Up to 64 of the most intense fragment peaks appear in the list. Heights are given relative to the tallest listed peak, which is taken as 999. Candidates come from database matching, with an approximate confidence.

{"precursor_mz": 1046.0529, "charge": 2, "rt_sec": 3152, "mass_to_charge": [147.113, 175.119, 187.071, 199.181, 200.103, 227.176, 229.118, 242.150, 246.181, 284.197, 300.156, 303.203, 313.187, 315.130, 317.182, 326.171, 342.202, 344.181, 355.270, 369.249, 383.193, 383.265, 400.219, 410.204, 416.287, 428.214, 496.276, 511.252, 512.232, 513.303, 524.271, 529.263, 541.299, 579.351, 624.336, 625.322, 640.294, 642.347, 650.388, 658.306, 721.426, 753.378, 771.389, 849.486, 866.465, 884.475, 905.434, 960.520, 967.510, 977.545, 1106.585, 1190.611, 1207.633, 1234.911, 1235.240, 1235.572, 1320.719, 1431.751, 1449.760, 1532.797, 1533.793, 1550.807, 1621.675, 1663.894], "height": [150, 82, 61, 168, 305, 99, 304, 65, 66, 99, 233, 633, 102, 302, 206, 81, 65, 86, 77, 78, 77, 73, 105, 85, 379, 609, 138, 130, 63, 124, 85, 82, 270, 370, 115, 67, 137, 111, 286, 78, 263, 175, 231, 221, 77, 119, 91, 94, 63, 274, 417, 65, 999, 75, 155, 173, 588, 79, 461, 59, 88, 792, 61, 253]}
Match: LN[+0.9840]AQLTELTEQQAAYIGVK
Match confidence: 0.98
Elemental formula: C92H151N23O32 | Monoisotopic mass: 2090.0896 Da | Intensity explained: 82% | Protein's organism: Cupriavidus necator | Stretches of unproven order: L1-N2
Fragment ions: 147.11 = y_1, 187.07 = internal N[+0.9840]A, 200.10 = internal AQ, 229.12 = b_2, 242.15 = internal QL, 246.18 = y_2, 300.16 = b_3, 303.20 = y_3, 313.19 = internal AQL, 315.13 = internal N[+0.9840]AQ, 326.17 = internal LTE-H2O, 344.18 = internal LTE, 400.22 = a_4, 410.20 = b_4-H2O, 416.29 = y_4, 428.21 = b_4, 513.30 = a_5, 524.27 = b_5-NH3, 541.30 = b_5, 579.35 = y_5, 624.34 = b_6-H2O, 625.32 = b_6-NH3, 642.35 = b_6, 650.39 = y_6, 721.43 = y_7, 753.38 = b_7-H2O, 771.39 = b_7, 849.49 = y_8, 866.47 = b_8-H2O, 884.48 = b_8, 960.52 = y_9-NH3, 967.51 = b_9-H2O, 977.55 = y_9, 1106.59 = y_10, 1190.61 = y_11-NH3, 1207.63 = y_11, 1320.72 = y_12, 1431.75 = y_13-H2O, 1449.76 = y_13, 1532.80 = y_14-H2O, 1533.79 = y_14-NH3, 1550.81 = y_14, 1663.89 = y_15

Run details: The biological source of the sample is Cupriavidus necator H16. The sample: strain: H16 (DSM 428); genome: GCA_000009285.2; material: whole cells; setting: chemostat steady state; medium: minimal medium, ammonium limitation (fructose carbon source); dilution rate: 0.25 per hour. The proteins had been digested by trypsin. Fragmentation: HCD; instrument: Q Exactive HF.